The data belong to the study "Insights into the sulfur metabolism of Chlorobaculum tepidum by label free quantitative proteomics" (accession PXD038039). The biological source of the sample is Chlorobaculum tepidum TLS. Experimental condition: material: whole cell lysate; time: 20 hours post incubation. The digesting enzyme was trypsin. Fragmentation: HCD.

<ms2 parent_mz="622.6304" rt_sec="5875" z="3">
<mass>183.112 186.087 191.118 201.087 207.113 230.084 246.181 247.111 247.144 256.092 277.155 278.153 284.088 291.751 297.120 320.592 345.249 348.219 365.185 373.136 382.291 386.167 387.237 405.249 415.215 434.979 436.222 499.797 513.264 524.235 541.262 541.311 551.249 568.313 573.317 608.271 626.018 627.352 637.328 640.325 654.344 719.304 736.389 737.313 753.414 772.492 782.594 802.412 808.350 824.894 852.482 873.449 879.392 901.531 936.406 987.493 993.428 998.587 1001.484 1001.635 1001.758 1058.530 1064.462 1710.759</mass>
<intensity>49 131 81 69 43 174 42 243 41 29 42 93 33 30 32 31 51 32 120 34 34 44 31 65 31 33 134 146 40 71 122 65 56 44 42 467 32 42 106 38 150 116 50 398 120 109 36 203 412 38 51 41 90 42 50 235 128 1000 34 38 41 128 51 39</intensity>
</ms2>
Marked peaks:
| m/z | ion |
|---|---|
| 608.271 | y6 |
| 808.350 | y8 |
| 737.313 | y7 |
| 987.493 | b9 |
| 802.412 | b6 |
| 436.222 | y4 |
| 186.087 | AGG internal |
| 993.428 | y11 |
| 1058.530 | b10 |
| 365.185 | y3 |
| 719.304 | y7-H2O |
| 637.328 | b5-H2O |
| 278.153 | y2 |
| 879.392 | y9 |
| 201.087 | AE internal |
| 405.249 | b3 |
| 551.249 | y5 |
| 1064.462 | y12 |
| 936.406 | y10 |
| 568.313 | b4 |
| 277.155 | YI internal |
| 873.449 | b7 |
| 373.136 | AEGD internal |
| 387.237 | b3-H2O |
Putative IDs:
1) KYIYSFAGGAAEGDASMK [0.99]
PTMs: none
Calculated monoisotopic mass: 1864.8665 Da
Precursor mass error: +1.5 ppm
Intensity explained: 49%
Cleavages seen: 13 of 17
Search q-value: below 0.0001
Organism: Chlorobaculum tepidum
Observed mass: 1864.869 Da
Order not shown by the fragments: K1-I3, S5-F6, M17-K18
Likely interfering peptide: VM[Oxidation]PESNLIVVK [z=2] - y2 246.181, b2 247.111, y3 345.249, y7 772.492, y8 901.531, y9 998.587